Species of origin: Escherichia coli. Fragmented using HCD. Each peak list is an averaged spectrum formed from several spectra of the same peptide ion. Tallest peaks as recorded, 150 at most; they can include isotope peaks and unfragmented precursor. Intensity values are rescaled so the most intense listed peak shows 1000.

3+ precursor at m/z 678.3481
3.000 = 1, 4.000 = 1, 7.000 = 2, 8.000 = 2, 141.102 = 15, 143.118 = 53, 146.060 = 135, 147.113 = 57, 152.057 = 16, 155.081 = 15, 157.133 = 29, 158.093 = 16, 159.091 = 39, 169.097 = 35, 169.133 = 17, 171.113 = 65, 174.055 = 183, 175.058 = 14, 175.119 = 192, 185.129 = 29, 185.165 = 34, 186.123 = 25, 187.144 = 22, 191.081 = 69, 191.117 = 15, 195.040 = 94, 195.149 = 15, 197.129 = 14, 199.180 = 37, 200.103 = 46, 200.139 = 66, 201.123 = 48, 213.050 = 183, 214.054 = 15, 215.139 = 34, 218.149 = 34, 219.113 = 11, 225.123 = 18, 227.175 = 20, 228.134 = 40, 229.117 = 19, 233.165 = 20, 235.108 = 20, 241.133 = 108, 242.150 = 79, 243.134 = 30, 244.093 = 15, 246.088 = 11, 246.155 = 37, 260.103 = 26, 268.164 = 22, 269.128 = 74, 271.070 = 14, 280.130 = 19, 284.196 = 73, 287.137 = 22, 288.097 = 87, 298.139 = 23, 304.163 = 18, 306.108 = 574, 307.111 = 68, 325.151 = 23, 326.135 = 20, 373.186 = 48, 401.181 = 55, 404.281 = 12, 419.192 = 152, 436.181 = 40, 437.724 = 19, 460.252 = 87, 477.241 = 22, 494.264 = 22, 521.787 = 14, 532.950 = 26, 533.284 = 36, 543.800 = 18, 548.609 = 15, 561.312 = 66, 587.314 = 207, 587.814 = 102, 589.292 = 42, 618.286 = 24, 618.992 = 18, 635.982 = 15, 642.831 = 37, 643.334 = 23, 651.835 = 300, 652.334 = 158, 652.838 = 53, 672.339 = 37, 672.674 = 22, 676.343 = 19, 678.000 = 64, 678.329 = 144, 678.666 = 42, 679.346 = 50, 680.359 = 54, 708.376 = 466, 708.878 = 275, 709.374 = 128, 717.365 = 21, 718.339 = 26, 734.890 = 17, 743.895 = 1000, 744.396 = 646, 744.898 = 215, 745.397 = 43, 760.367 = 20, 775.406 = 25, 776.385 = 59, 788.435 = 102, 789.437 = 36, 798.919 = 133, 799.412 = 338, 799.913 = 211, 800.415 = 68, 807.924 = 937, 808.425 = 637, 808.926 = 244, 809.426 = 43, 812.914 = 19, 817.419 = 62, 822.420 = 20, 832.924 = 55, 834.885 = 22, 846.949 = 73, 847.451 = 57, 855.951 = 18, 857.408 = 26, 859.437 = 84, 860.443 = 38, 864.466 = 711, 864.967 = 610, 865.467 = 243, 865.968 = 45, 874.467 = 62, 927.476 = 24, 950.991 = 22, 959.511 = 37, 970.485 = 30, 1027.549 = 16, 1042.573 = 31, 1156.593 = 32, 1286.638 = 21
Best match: DW(kyn)LQAIESVIREEGVER
Est. probability: 99%
Modified residues: oxidation to kynurenine on W2; Formula: C87H141N25O31; Calculated mass: 2032.0225 Da; Cleavages seen: 15 of 16; From protein: Pyruvate dehydrogenase E1 component (aceE, P0AFG8); Residues: 16-32; Species: Escherichia coli; Order not shown by the fragments: G14-V15
Ions assigned: AI-CO internal = 157.133; y1-NH3 = 158.093; Imm-W = 159.091; y1 = 175.119; AI internal = 185.129; QA internal = 200.103; VE-CO internal = 201.123; IE-CO internal = 215.139; IE-H2O internal = 225.123; VE internal = 229.117; LQ internal = 242.150; IE internal = 243.134; y2-NH3 = 287.137; b2-H2O = 288.097; y2 = 304.163; b2 = 306.108; b2 M+1 = 307.111; b3-H2O = 401.181; b3 = 419.192; y7(2+) = 437.724; y4 = 460.252; y8(2+) = 494.264; y9(2+) = 543.800; y10(2+) = 587.314; y10(2+) M+1 = 587.814; y5 = 589.292; b5 = 618.286; y11-H2O(2+) = 642.831; y11-H2O(2+) M+1 = 643.334; y11(2+) = 651.835; y11(2+) M+1 = 652.334; y11(2+) M+2 = 652.838; prec-H2O(3+) = 672.339; prec-H2O(3+) M+1 = 672.674; y12(2+) = 708.376; y12(2+) M+1 = 708.878; y12(2+) M+2 = 709.374; y6 = 718.339; y13-H2O(2+) = 734.890; y13(2+) = 743.895; y13(2+) M+1 = 744.396; y13(2+) M+2 = 744.898; y13(2+) M+3 = 745.397; y14-H2O(2+) = 798.919; y14-NH3(2+) = 799.412; y14-NH3(2+) M+1 = 799.913; y14-NH3(2+) M+2 = 800.415; y14(2+) = 807.924; y14(2+) M+1 = 808.425; y14(2+) M+2 = 808.926; y14(2+) M+3 = 809.426; y15-NH3(2+) = 855.951; y7-NH3 = 857.408; y15(2+) = 864.466; y15(2+) M+1 = 864.967; y15(2+) M+2 = 865.467; y15(2+) M+3 = 865.968; y16-NH3(2+) = 950.991; y16(2+) = 959.511; y8-NH3 = 970.485; y10-NH3 = 1156.593